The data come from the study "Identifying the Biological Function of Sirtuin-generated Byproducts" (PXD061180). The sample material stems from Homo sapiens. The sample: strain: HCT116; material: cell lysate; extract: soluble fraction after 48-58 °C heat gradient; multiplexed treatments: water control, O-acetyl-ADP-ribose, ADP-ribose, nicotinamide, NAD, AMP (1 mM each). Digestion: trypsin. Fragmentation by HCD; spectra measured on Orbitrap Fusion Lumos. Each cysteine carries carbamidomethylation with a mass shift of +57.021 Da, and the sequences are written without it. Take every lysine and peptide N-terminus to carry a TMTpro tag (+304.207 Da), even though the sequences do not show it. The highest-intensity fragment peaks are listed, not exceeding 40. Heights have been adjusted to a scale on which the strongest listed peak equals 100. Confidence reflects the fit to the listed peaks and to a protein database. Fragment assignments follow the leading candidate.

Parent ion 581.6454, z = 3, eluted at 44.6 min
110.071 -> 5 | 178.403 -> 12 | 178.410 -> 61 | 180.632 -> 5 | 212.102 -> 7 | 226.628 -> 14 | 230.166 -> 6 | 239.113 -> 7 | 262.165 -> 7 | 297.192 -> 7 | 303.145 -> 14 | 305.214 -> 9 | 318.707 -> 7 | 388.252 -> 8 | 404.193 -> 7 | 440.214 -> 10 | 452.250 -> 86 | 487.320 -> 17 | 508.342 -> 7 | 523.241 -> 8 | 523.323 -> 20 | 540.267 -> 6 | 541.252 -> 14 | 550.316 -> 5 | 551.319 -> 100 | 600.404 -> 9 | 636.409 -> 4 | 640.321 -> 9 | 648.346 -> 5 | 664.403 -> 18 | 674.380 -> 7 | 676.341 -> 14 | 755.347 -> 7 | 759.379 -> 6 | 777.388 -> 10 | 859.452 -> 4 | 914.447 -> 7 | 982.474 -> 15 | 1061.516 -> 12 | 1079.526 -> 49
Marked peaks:
110.071: imm(H)
212.102: internal PGG
239.113: internal HT
303.145: y2
305.214: whole tag
404.193: y3
440.214: internal PGGID
452.250: b1
487.320: b2-CH4SO
523.241: y4-H2O
523.323: a2
540.267: y10++
541.252: y4
551.319: b2
600.404: b3-CH4SO
636.409: a3
640.321: y5
664.403: b3
755.347: y6
982.474: y9
1061.516: y10-H2O
1079.526: y10
What it could be:
1. M(+15.99)VIPGGIDVHTHF | very high, 99%
Monoisotopic mass: 1741.9146 Da
Precursor mass error: -0.1 ppm
Observed mass: 1741.914 Da
Peptide ends: one end was not made by the enzyme
Order taken from the database: G5-I7, H12-F13